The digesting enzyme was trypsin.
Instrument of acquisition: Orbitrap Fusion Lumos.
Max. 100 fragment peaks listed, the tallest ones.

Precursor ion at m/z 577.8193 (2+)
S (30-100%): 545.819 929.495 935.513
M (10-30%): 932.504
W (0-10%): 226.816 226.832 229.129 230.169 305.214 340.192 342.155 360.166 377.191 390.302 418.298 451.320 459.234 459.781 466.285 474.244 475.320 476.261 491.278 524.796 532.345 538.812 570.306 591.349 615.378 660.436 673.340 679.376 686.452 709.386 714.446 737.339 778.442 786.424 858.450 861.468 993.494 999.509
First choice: (tmtpro)-LGGM(ox)VW(ox)R
Reliability: 0.40
Measured neutral mass: 1153.624 Da
Marked peaks: 305.21 [intact tag] | 360.17 [y2-NH3+] | 377.19 [y2+] | 390.30 [a1+] | 418.30 [b1+] | 459.23 [y3-NH3+] | 475.32 [b2+] | 476.26 [y3+] | 532.35 [b3+] | 545.82 [p-CH4SO++] | 615.38 [b4-CH4SO+] | 673.34 [y6-CH4SO+] | 679.38 [b4+] | 714.45 [b5-CH4SO+] | 737.34 [y6+] | 778.44 [b5+]